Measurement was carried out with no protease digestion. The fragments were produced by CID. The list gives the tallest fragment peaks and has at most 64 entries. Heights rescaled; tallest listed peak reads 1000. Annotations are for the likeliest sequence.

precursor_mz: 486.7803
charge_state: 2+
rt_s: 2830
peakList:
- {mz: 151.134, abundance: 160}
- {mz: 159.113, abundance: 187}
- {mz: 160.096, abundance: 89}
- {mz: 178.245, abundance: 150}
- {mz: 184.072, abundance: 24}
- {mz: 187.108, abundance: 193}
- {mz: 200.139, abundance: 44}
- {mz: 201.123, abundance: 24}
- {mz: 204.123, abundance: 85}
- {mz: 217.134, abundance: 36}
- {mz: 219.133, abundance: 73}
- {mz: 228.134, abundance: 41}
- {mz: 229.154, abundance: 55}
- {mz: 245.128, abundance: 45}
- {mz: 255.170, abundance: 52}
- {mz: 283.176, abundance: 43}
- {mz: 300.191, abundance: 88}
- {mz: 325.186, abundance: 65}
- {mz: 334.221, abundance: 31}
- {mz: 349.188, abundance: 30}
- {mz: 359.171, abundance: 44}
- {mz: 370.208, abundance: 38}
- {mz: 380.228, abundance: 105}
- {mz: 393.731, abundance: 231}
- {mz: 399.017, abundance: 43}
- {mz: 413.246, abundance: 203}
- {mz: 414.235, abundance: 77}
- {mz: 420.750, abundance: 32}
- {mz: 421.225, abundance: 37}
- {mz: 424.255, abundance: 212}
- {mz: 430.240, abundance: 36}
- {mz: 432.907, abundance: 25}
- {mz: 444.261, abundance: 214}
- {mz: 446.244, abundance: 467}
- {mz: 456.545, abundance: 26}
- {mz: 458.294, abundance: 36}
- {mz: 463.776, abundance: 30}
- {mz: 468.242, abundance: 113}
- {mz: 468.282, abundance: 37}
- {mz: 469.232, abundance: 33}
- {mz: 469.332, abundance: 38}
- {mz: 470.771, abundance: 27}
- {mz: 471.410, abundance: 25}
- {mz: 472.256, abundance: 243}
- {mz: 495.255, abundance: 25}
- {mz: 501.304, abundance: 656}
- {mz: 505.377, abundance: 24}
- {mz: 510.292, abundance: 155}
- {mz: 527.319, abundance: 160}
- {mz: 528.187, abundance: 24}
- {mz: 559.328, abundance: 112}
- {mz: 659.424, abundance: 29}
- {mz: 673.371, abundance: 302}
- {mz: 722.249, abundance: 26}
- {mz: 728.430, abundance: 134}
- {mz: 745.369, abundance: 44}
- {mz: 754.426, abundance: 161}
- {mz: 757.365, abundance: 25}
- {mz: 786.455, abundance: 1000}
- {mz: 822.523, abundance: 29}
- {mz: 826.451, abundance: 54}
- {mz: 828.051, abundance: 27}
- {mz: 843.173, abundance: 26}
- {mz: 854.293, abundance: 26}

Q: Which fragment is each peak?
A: a2 at 159.113, b2 at 187.108, y2-H2O at 200.139, y2-NH3 at 201.123, int(LN) at 228.134, b3 at 300.191, int(NIP) at 325.186, y3 at 349.188, y7(2+) at 393.731, b4 at 414.235, y4 at 446.244, b5-NH3 at 510.292, b5 at 527.319, y5 at 559.328, y6 at 673.371, y7 at 786.455, b8 at 826.451

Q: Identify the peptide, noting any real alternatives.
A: SVLNIPMAK [99%]
Likely also present: FPNIPGKSL [z=2] - y2 at 219.133, b2 at 245.128, b3 at 359.171, b4 at 472.256, y5 at 501.304, y7 at 728.430, b7 at 754.426